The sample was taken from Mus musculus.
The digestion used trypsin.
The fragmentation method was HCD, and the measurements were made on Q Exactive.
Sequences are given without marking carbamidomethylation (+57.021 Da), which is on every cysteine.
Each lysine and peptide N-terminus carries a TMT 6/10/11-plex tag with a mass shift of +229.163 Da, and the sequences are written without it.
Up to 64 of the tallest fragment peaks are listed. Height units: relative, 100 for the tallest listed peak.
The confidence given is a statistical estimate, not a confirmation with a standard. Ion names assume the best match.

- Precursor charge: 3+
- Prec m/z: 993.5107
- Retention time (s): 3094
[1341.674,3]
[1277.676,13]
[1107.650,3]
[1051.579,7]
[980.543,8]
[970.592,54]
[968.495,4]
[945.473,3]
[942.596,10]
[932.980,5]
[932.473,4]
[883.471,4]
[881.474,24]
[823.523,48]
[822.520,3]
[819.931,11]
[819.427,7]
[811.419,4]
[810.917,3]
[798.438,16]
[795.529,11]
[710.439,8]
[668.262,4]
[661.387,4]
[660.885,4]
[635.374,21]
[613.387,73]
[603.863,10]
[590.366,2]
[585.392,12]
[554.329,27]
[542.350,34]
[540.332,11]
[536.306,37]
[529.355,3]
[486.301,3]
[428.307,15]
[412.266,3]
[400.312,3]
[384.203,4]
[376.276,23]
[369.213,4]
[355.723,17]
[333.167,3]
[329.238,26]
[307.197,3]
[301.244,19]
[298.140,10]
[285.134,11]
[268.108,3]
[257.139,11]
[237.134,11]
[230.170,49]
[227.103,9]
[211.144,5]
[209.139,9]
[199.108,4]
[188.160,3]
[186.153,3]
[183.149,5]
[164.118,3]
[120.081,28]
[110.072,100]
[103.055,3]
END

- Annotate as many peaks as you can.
  110.07: immonium H; 120.08: immonium F; 183.15: int. PI-CO; 199.11: int. PE-CO; 209.14: int. HV-CO; 211.14: int. PI; 227.10: int. PE; 230.17: cleaved tag; 237.13: int. HV; 257.14: int. FH-CO; 285.13: int. FH; 298.14: int. PEA; 301.24: a1+; 329.24: b1+; 376.28: y1+; 384.20: int. FHV; 400.31: a2+; 428.31: b2+; 536.31: y2+; 542.35: b3+; 554.33: b8++; 585.39: a4+; 603.86: b9++; 613.39: b4+; 635.37: y3+; 660.89: b10++; 661.39: b10++ 13C; 710.44: b5+; 795.53: a6+; 798.44: y4+; 810.92: b13-NH3++; 811.42: b13-NH3++ 13C; 819.43: b13++; 819.93: b13++ 13C; 823.52: b6+; 881.47: y5-CH4SO+; 932.47: b15++; 932.98: b15++ 13C; 942.60: a7+; 945.47: y5+; 970.59: b7+; 980.54: y6-CH4SO+; 1051.58: y7-CH4SO+; 1107.65: b8+; 1277.68: y9-CH4SO+; 1341.67: y9+

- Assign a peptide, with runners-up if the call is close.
  VVNAPIFHVNSDDPEAVM[Oxidation]YVCK
Est. probability: 0.99
Alternative assignments: none

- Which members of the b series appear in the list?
  b1, b2, b3, b4, b5, b6, b7, b8, b9, b10, b13 and b15.

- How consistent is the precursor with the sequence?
  Error +0.6 ppm vs. calculated m/z 993.5101.